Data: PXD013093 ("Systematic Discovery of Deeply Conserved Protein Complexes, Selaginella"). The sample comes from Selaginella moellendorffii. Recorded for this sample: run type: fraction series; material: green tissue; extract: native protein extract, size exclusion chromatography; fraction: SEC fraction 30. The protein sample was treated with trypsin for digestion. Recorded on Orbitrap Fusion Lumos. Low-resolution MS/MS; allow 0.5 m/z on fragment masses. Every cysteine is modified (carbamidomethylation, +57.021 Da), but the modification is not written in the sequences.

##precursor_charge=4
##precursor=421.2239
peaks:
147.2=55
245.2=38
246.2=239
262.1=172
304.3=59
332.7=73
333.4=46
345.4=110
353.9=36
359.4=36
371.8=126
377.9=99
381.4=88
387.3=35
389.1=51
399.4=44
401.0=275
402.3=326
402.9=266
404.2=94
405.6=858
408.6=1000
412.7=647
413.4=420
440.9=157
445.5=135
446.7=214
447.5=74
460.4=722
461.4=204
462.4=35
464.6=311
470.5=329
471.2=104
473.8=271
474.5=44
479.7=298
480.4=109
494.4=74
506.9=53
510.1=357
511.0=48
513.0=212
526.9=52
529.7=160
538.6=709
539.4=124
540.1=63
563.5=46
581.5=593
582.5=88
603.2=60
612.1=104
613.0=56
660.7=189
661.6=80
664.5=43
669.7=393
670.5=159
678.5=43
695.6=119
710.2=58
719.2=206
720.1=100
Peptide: HVVFGHVLEGM[Oxidation]DVVK (secure)
Modifications: oxidation on M11
Theoretical neutral mass: 1680.8658 Da
Precursor error: +0.4 ppm
Cleavages seen: 7 of 14
Measured neutral mass: 1680.866 Da
Residues the ladder does not order: H1-L8
Ion assignments: 147.2 -> y1 | 246.2 -> y2 | 304.3 -> y5^2+ | 332.7 -> y6^2+ | 345.4 -> y3 | 408.6 -> b11^3+ | 445.5 -> b8^2+ | 460.4 -> y4 | 461.4 -> y4 M+1 | 479.7 -> b13^3+ | 510.1 -> b9^2+ | 538.6 -> b10^2+ | 612.1 -> b11^2+ | 664.5 -> y6 | 669.7 -> b12^2+ | 719.2 -> b13^2+